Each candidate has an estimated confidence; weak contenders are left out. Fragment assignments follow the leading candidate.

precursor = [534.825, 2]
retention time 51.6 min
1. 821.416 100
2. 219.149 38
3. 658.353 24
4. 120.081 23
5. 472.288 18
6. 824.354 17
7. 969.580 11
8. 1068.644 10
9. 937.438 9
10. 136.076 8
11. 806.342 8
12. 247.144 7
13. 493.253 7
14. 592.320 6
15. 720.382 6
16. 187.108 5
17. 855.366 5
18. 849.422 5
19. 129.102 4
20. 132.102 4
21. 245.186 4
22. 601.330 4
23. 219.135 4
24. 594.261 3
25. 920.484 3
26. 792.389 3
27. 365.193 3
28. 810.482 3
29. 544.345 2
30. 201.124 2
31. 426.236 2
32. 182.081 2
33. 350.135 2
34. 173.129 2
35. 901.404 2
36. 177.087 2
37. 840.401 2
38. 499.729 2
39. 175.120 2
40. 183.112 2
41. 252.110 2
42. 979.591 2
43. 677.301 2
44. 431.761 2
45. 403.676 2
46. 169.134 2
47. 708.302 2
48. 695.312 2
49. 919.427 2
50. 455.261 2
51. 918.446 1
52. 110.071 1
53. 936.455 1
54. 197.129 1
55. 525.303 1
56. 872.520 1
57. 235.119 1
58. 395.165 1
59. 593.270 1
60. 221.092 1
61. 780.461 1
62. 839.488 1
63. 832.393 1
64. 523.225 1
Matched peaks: 544.345 = y6, 872.520 = y9 +TNI, 969.580 = y10 +P, 197.129 = b2 +VP, 525.303 = b5 +TNI, 780.461 = b8 +IAA, 979.591 = b10 +KA, 169.134 = a2, 1068.644 = precursor
First choice: VPTNIIAAKAA
How sure: probable
Modifications: none | Molecular formula: C48H85N13O14 | Bond coverage: 5 of 10 | Species: Homo sapiens | Precursor neutral mass: 1067.635 Da
Probably co-isolated: FVYGEPVTR/2 at m/z 534.28, with 175.120 = y1, 247.144 = b2, 472.288 = y4, 601.330 = y5, 658.353 = y6, 792.389 = b7, 821.416 = y7, 920.484 = y8

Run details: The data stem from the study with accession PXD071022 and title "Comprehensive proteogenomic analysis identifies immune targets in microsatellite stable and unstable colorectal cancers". Sample source (organism): Homo sapiens. Sample conditions: material: primary tumor tissue (colon); clinical group: colorectal adenocarcinoma; extract: HLA class I peptides (W6/32 immunoprecipitation). No enzymatic digestion preceded the measurement of these peptides. The measurements were made on Orbitrap Ascend.